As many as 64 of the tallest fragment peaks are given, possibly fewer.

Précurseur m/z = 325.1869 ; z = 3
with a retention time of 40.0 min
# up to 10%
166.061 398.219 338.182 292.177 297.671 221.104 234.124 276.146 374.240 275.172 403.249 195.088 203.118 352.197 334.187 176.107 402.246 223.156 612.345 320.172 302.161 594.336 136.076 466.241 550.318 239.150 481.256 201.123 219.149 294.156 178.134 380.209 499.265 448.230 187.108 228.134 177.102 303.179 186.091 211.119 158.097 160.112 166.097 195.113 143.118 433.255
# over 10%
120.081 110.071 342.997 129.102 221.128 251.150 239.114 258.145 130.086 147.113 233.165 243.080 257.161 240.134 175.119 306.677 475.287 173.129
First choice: TFLHTVQK 99%
PTMs: none | Monoisotopic mass: 972.5393 Da | Precursor error: -0.4 ppm | Explained intensity: 67% | Backbone bonds with an ion: 5 of 7 | From protein: Inner centromere protein (Incenp, Q9WU62) | Protein positions: 468-475 | Protein's organism: Mus musculus
Assigned peaks: 147.113 y1, 275.172 y2, 374.240 y3, 475.287 y4, 612.345 y5, 306.677 y5^2+, 499.265 b4, 129.102 y1-H2O, 130.086 y1-NH3, 257.161 y2-H2O, 258.145 y2-NH3, 594.336 y5-H2O, 297.671 y5-H2O^2+, 481.256 b4-H2O, 221.128 a2, 173.129 int. TV-CO, 201.123 int. TV, 211.119 int. HT-CO, 221.104 int. HT-H2O, 223.156 int. LH-CO, 228.134 int. VQ, 239.114 int. HT, 251.150 int. LH, 320.172 int. HTV-H2O, 334.187 int. LHT-H2O, 338.182 int. HTV, 352.197 int. LHT, 398.219 int. FLH, 466.241 int. HTVQ, 110.071 immonium H, 120.081 immonium F

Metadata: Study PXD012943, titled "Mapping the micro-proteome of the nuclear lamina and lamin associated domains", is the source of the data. Organism(s): Mus musculus. Proximity labelling (BioID with BioSITe peptide enrichment) in mouse fibroblasts maps proteins at the nuclear lamina and lamin-associated domains (LADs). Cells expressing BirA-m6A-tracer with DD-Dam-LMNB1 were grown with or without shield-1 ligand, and compared with LAP2β-BioID and BirA-m6A-tracer-only controls. enzyme=trypsin. Acquired on LTQ Orbitrap with HCD.